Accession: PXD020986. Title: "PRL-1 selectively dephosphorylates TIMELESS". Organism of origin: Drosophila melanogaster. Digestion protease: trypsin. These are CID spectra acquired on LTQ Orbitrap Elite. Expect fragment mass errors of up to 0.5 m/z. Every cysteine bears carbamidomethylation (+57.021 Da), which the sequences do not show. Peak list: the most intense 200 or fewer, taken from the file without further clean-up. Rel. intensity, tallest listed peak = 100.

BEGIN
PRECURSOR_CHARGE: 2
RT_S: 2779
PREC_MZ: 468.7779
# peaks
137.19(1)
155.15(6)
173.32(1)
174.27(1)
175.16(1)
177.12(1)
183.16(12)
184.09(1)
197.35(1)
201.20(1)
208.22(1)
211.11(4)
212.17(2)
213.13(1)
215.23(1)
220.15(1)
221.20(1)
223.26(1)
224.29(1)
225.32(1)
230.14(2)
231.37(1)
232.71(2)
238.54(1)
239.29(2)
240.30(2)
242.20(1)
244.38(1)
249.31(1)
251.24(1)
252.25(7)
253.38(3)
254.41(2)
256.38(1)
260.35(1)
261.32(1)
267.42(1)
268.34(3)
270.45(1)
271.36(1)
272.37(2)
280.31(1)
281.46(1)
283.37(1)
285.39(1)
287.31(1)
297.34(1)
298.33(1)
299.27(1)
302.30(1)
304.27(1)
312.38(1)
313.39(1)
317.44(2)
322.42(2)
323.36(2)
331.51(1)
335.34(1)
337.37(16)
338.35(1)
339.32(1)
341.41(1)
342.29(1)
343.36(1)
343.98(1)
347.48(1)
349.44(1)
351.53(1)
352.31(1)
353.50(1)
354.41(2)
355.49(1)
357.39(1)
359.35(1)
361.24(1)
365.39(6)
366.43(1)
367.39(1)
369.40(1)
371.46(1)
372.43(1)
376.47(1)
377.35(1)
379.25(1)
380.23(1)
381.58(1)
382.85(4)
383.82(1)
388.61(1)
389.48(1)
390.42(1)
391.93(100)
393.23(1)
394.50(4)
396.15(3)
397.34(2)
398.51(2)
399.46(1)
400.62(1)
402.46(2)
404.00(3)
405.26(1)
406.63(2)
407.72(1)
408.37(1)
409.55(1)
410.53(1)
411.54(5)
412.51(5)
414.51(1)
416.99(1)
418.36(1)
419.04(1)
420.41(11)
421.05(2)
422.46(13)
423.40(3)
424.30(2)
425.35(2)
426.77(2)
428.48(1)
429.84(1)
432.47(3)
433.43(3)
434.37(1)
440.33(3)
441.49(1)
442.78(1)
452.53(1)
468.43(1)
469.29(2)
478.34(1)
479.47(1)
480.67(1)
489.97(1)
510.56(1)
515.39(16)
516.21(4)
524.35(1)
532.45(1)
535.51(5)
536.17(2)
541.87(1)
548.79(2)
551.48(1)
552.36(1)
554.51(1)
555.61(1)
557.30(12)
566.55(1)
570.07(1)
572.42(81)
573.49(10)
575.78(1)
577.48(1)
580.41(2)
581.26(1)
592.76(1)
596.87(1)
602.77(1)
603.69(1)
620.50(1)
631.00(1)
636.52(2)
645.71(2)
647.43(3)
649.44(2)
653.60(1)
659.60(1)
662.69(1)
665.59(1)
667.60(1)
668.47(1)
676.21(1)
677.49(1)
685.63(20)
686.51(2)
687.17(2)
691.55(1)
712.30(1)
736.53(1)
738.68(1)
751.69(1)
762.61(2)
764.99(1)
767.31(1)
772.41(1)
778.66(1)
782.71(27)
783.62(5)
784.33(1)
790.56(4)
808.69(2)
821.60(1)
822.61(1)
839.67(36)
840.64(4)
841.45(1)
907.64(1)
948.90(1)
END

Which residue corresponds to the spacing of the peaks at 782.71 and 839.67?
Peak-to-peak difference 56.96; matches glycine (G), residue mass 57.02.

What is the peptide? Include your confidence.
PGPLGPTGLK [secure]

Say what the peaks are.
155.15  b2
252.25  b3
317.44  y3
337.37  a4
365.39  b4
366.43  b4+i
391.93  y8^2
420.41  y9^2
422.46  b5
423.40  b5+i
515.39  y5
516.21  y5+i
572.42  y6
573.49  y6+i
685.63  y7
686.51  y7+i
762.61  a9
782.71  y8
783.62  y8+i
790.56  b9
839.67  y9
840.64  y9+i

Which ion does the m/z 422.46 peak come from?
Ion: b5. m/z: 422.46. Corresponds to the first 5 residues (PGPLG), charge 1+.

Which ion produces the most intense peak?
m/z 391.93 is assigned as y8^2, that is, the last 8 residues (PLGPTGLK), charge 2+.